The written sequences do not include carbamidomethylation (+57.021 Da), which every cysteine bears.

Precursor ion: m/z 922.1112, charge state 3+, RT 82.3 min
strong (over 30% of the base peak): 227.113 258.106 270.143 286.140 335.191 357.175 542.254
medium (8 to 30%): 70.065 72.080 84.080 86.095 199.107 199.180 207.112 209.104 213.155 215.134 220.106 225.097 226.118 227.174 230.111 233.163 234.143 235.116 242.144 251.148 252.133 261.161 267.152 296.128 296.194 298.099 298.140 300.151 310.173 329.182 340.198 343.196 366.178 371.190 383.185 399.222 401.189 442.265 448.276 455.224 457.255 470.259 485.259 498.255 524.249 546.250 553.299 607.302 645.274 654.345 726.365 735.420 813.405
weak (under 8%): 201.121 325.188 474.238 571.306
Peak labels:
227.113: y2 +HA
340.198: y3 +L
455.224: y4 +D
542.254: y5 +S
726.365: y7 +AL
813.405: y8 +S
607.302: y12(2+)
286.140: b3 +VAD
357.175: b4 +A
470.259: b5 +L
571.306: b6 +T
209.104: y2-H2O
524.249: y5-H2O
553.299: b6-H2O
329.182: a4
442.265: a5
252.133: PTA-H2O internal
258.106: ADA internal
270.143: PTA internal
325.188: LTQ-H2O internal
343.196: LTQ internal
366.178: DLH internal
371.190: ADAL internal
70.065: Imm-P
72.080: Imm-V
86.095: Imm-L/I
Match: VADALTQAVAHMDDLPTAMSALSDLHA
Assignment confidence: 90%
Modifications: none
Mass error: -3.3 ppm
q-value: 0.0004

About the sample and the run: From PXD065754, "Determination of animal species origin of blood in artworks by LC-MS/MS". The sample: extract: tryptic peptide digest. Proteins were cut into peptides with trypsin. What were the spectra measured on? timsTOF HT.